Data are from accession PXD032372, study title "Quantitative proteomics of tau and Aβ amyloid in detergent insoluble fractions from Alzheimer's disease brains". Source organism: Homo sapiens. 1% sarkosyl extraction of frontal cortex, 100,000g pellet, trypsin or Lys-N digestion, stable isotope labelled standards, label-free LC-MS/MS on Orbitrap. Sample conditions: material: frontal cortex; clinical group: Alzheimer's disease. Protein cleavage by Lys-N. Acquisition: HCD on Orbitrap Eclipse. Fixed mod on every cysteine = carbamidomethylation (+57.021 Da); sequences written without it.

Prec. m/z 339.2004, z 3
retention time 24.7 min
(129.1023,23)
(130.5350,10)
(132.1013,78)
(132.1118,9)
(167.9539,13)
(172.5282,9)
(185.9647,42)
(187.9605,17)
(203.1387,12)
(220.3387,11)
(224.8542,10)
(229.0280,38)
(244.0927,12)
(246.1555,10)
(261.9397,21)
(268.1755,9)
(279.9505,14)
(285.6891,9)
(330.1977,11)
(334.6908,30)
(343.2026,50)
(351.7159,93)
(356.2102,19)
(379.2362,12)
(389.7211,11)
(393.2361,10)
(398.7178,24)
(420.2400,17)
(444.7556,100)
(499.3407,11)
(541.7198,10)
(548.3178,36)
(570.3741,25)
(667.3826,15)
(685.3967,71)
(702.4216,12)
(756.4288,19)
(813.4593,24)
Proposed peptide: KRITADQAL
Certainty: high
Modified residues: none
Formula: C43H78N14O14
Monoisotopic mass: 1014.5822 Da
Share of listed intensity explained: 38%
Bonds covered: 5 of 8
Protein match: Calcium/calmodulin-dependent protein kinase type II subunit gamma (CAMK2G, Q13555)
Explained peaks: 132.1013 y(1), 685.3967 b(6), 343.2026 b(6)++, 334.6908 b(6)-NH3++, 570.3741 b(5), 813.4593 b(7), 398.7178 b(7)-NH3++, 667.3826 b(6)-H2O, 203.1387 y(2), 499.3407 b(4), 285.6891 b(5)++, 268.1755 b(2)-NH3